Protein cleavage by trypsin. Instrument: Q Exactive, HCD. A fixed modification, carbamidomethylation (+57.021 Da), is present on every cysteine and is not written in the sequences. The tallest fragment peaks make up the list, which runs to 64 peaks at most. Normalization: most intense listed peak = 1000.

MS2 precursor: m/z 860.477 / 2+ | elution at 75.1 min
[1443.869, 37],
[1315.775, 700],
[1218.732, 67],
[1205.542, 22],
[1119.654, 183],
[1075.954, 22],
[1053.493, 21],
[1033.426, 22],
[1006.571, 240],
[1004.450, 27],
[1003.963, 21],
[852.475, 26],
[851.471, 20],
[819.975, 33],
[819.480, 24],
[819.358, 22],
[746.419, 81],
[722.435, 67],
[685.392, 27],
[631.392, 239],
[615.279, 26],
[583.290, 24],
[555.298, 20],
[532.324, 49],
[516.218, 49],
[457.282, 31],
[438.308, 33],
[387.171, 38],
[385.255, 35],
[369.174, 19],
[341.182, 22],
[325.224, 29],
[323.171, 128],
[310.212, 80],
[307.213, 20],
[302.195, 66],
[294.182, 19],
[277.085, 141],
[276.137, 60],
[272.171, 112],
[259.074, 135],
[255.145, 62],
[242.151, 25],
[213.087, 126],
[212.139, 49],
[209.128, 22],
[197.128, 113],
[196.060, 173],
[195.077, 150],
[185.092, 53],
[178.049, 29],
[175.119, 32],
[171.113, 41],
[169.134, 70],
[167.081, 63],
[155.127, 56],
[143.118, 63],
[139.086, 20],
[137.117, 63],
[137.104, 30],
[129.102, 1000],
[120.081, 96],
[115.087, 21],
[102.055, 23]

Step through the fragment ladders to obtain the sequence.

The precursor sits at m/z 860.477 with charge 2+, so the neutral mass is 1718.939 Da.

y-ion ladder, read starting at the C-terminus, from H2O plus a proton (19.018):
y1 175.119: +156.101 = R
y2 272.171: +97.052 = P
y3 385.255: +113.084 = L/I
y4 532.324: +147.069 = F
y5 631.392: +99.068 = V
y6 746.419: +115.027 = D
y8 1006.571: +260.152 = a gap (could be F + L/I, in either order)
y9 1119.654: +113.083 = L/I
y10 1218.732: +99.078 = V
y11 1315.775: +97.043 = P
y12 1443.869: +128.094 = K
Remaining mass between the last y ion and MH+: 276.08 = a gap (could be E + M(+15.99), in either order)

The steps fix [276.08]KPVL[260.152]DVFLPR, where a mass stands for residues that they leave open. Mass does not tell L from I, so L stands for either.

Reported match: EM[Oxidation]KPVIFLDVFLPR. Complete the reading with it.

The gap of 276.08 is EM[Oxidation], calculated 276.078.
The gap of 260.152 is FL, calculated 260.152.
Whole peptide: calculated 1718.943 Da, measured 1718.939.

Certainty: very strong, 99%
Interpreted peaks: 102.055: a1; 120.081: Imm-F; 169.134: internal PV-CO; 175.119: y1; 197.128: internal PV; 213.087: b2-CH4SO; 255.145: y2-NH3; 259.074: b2-H2O; 272.171: y2; 276.137: internal M[Oxidation]K; 277.085: b2; 310.212: internal PVI; 325.224: internal KPV; 341.182: b3-CH4SO; 385.255: y3; 387.171: b3-H2O; 438.308: internal KPVI; 457.282: internal PVIF; 532.324: y4; 583.290: b5-H2O; 631.392: y5; 685.392: internal PVIFLD; 722.435: y12^2+; 746.419: y6; 851.471: parent-H2O^2+; 1006.571: y8; 1119.654: y9; 1218.732: y10; 1315.775: y11; 1443.869: y12